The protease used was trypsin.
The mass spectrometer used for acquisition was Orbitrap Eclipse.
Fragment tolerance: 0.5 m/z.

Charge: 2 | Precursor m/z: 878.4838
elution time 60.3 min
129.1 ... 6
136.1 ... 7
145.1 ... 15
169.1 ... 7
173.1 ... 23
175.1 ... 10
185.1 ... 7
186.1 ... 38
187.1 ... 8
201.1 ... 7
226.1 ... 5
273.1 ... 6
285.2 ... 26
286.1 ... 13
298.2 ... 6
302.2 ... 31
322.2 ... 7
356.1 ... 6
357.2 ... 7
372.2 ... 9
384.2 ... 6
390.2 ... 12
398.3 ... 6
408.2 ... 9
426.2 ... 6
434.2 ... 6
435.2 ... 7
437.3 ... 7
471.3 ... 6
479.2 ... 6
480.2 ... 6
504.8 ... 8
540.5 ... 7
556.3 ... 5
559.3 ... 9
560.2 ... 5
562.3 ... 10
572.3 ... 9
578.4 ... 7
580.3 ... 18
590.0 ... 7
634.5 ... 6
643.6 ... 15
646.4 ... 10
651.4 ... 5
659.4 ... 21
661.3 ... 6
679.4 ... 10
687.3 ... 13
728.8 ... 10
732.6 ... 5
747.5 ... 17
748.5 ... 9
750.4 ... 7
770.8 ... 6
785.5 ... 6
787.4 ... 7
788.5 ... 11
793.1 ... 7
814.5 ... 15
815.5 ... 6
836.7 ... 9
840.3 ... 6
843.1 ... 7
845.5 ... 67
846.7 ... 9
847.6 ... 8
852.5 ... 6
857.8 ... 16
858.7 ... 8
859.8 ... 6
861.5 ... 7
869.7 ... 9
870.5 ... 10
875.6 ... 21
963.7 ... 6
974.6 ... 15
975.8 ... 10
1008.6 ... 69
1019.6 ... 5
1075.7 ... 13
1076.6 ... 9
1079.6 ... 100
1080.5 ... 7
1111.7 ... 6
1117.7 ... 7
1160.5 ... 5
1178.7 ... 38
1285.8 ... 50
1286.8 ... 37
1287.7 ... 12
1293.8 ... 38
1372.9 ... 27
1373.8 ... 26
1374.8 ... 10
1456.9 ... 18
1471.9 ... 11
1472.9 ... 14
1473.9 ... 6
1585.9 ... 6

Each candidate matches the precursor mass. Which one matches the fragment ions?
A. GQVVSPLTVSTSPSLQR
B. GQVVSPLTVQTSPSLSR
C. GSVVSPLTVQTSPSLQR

Candidate B, GQVVSPLTVQTSPSLSR.

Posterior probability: 0.99
Labelled peaks: 169.1 [b2-NH3] | 175.1 [y1] | 186.1 [b2] | 285.2 [b3] | 471.3 [b5] | 540.5 [a6] | 559.3 [y5] | 643.6 [y12++] | 646.4 [y6] | 687.3 [y13++] | 747.5 [y7] | 748.5 [y7 isotope] | 869.7 [parent-H2O++] | 875.6 [y8] | 974.6 [y9] | 975.8 [y9 isotope] | 1075.7 [y10] | 1076.6 [y10 isotope] | 1285.8 [y12] | 1286.8 [y12 isotope] | 1372.9 [y13] | 1373.8 [y13 isotope] | 1471.9 [y14]